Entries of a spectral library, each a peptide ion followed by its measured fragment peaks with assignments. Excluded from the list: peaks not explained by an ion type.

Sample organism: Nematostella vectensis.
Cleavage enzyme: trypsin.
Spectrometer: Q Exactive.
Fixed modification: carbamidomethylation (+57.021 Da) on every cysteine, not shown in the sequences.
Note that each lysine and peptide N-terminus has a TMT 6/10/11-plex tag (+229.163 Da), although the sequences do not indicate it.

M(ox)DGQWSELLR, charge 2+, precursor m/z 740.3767
<pre>
102.055   11 <immonium E>
112.087   9 <immonium R-NH3>
158.092   15 <y1-NH3>
175.118   100 <y1>
230.169   90 <cleaved tag>
271.175   16 <y2-NH3>
288.201   7 <y2>
401.285   24 <y3>
428.232   42 <b2-CH4SO>
530.328   7 <y4>
613.312   22 <b4-CH4SO>
677.310   9 <b4>
799.389   13 <b5-CH4SO>
803.438   9 <y6>
886.420   8 <b6-CH4SO>
914.470   8 <y7-NH3>
988.517   73 <y8>
1015.464   40 <b7-CH4SO>
1079.460   10 <b7>
1103.543   29 <y9>
1128.547   26 <b8-CH4SO>
1241.626   13 <b9-CH4SO>
</pre>
Confidence: confident

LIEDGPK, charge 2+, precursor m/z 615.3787
<pre>
230.169   78 <cleaved tag>
315.258   24 <a1>
343.253   48 <b1>
376.275   16 <y1>
428.342   6 <a2>
456.337   21 <b2>
473.327   16 <y2>
512.337   3 <y3-H2O>
530.348   100 <y3>
557.384   3 <a3>
585.379   15 <b3>
606.372   8 <prec-H2O++>
627.365   1 <y4-H2O>
645.375   14 <y4>
700.405   68 <b4>
756.406   4 <y5-H2O>
757.427   10 <b5>
774.416   17 <y5>
854.480   1 <b6>
869.486   1 <y6-H2O>
887.500   25 <y6>
</pre>
Confidence: confident

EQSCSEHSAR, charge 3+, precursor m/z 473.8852
<pre>
101.071   7 <immonium Q>
102.055   22 <immonium E>
110.071   84 <immonium H>
112.087   6 <immonium R-NH3>
133.042   49 <immonium C(cam)>
158.092   8 <y1-NH3>
175.118   37 <y1>
225.097   10 <HS internal>
226.621   12 <y4-H2O++>
230.169   16 <cleaved tag>
246.155   12 <y2>
249.097   7 <EH-H2O internal>
267.107   7 <EH internal>
300.147   5 <y5++>
331.216   6 <a1>
333.186   69 <y3>
336.128   5 <SEH-H2O internal>
354.138   5 <SEH internal>
359.211   26 <b1>
459.274   5 <a2>
470.245   100 <y4>
487.269   46 <b2>
522.709   5 <y9-NH3++>
544.234   5 <b7++>
546.306   15 <a3>
556.290   14 <b3-H2O>
574.300   36 <b3>
581.276   19 <y5-H2O>
599.286   18 <y5>
668.307   7 <y6-H2O>
686.317   36 <y6>
706.340   7 <a4>
734.330   16 <b4>
793.364   7 <a5>
803.348   5 <b5-H2O>
821.362   12 <b5>
846.346   8 <y7>
922.409   8 <a6>
933.379   7 <y8>
950.404   16 <b6>
</pre>
Confidence: confident

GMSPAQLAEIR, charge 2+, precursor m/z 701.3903
<pre>
101.071   15 <immonium Q>
102.055   7 <immonium E>
112.087   11 <immonium R-NH3>
158.092   19 <y1-NH3>
175.118   100 <y1>
201.086   7 <AE internal>
230.169   82 <cleaved tag>
259.195   8 <a1>
271.175   13 <y2-NH3>
287.190   20 <b1>
288.202   92 <y2>
297.154   15 <PAQ internal>
390.236   14 <a2>
417.244   7 <y3>
418.231   24 <b2>
477.266   10 <a3>
488.281   7 <y4>
505.261   34 <b3>
601.365   5 <y5>
645.355   5 <a5>
673.352   22 <b5>
773.414   12 <a6>
801.408   54 <b6>
897.508   33 <y8>
914.491   19 <b7>
984.543   21 <y9>
1086.580   6 <a9>
1114.571   43 <b9>
</pre>
Confidence: confident

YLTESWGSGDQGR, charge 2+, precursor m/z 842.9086
<pre>
101.071   4 <immonium Q>
112.087   7 <immonium R-NH3>
136.075   3 <immonium Y>
158.092   12 <y1-NH3>
175.118   31 <y1>
215.113   4 <y2-NH3>
230.169   93 <cleaved tag>
232.139   5 <y2>
317.108   3 <GSGD internal>
342.187   7 <y3-H2O>
360.198   100 <y3>
365.237   22 <a1>
393.232   53 <b1>
478.321   9 <a2>
506.316   24 <b2>
532.247   3 <y5>
607.363   16 <b3>
619.277   4 <y6>
659.271   5 <y7-NH3>
676.298   10 <y7>
708.411   6 <a4>
736.405   25 <b4>
805.429   6 <b5-H2O>
823.437   22 <b5>
862.377   9 <y8>
949.408   23 <y9>
981.521   6 <a6>
991.504   6 <b6-H2O>
1009.514   6 <b6>
1066.537   9 <b7>
1078.450   10 <y10>
1153.568   6 <b8>
1179.499   26 <y11>
1292.583   27 <y12>
1325.616   27 <b10>
</pre>
Confidence: confident